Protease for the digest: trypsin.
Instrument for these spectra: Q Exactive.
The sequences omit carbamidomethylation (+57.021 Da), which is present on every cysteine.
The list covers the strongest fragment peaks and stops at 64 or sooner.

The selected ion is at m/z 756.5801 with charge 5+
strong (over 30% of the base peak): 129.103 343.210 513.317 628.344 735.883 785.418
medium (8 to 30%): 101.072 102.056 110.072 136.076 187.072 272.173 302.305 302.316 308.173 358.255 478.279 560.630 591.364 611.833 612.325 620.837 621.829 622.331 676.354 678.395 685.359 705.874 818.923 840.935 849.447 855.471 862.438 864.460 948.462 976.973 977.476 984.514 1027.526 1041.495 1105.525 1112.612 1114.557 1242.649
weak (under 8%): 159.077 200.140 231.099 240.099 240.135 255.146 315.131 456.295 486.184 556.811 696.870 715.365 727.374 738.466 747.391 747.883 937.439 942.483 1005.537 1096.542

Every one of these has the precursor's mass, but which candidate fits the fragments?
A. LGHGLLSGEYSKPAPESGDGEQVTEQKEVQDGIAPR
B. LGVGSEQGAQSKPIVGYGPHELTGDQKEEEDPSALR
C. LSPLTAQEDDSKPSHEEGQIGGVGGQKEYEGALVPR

LGHGLLSGEYSKPAPESGDGEQVTEQKEVQDGIAPR, listed as A. Ion types: b and y; matched: 31 for A, 1 for B and 1 for C.

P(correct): 99%
Fragment matches:
mz,ion
272.173,y2
343.210,y3
456.295,y4
513.317,y5
628.344,y6
855.471,y8
984.514,y9
1112.612,y10
556.811,y10^2+
620.837,y11^2+
685.359,y12^2+
735.883,y13^2+
785.418,y14^2+
849.447,y15^2+
942.483,y17^2+
308.173,b3
478.279,b5
591.364,b6
678.395,b7
864.460,b9
1027.526,b10
1114.557,b11
1242.649,b12
621.829,b12^2+
705.874,b14^2+
818.923,b16^2+
862.438,b17^2+
948.462,b19^2+
976.973,b20^2+
1041.495,b21^2+
1105.525,b22^2+
255.146,y2-NH3
611.833,y11-H2O^2+
612.325,y11-NH3^2+
676.354,y12-H2O^2+
727.374,y13-NH3^2+
840.935,y15-NH3^2+
1096.542,b11-H2O
696.870,b14-H2O^2+
159.077,GE-CO internal
187.072,GE internal
231.099,TE internal
315.131,GEQ internal
486.184,PESGD internal
101.072,imm Q
102.056,imm E
110.072,imm H
136.076,imm Y
622.331,b12^2+ 13C
977.476,b20^2+ 13C